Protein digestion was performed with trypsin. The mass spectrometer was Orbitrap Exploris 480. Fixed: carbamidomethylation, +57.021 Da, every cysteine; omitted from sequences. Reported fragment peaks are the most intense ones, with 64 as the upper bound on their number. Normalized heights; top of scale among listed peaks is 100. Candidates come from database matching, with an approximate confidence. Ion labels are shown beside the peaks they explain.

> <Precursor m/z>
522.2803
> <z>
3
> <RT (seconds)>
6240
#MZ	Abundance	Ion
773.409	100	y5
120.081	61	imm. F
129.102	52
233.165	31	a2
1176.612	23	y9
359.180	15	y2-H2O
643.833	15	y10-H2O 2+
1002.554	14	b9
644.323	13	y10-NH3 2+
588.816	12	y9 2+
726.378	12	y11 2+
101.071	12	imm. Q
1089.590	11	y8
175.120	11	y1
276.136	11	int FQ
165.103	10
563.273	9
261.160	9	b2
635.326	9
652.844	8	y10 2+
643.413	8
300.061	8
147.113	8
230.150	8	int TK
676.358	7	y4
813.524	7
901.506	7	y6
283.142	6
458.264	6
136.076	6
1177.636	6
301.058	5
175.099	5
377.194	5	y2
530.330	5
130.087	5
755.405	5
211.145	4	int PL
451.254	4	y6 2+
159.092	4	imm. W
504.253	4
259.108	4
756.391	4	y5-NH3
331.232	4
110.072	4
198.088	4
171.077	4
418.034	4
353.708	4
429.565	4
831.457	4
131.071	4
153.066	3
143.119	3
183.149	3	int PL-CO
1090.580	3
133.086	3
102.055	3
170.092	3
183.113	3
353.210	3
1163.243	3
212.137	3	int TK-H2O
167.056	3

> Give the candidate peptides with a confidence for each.
1) IFQSSTKPLWW(ox)R: 90%

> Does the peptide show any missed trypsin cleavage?
Missed cleavages: none.

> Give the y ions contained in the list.
y1, y2, y4, y5, y6, y8, y9, y10 and y11.

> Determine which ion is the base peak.
Identity of m/z 773.409: y5 - the last 5 residues (PLWWR), charge 1+.

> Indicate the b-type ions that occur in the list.
b2 and b9.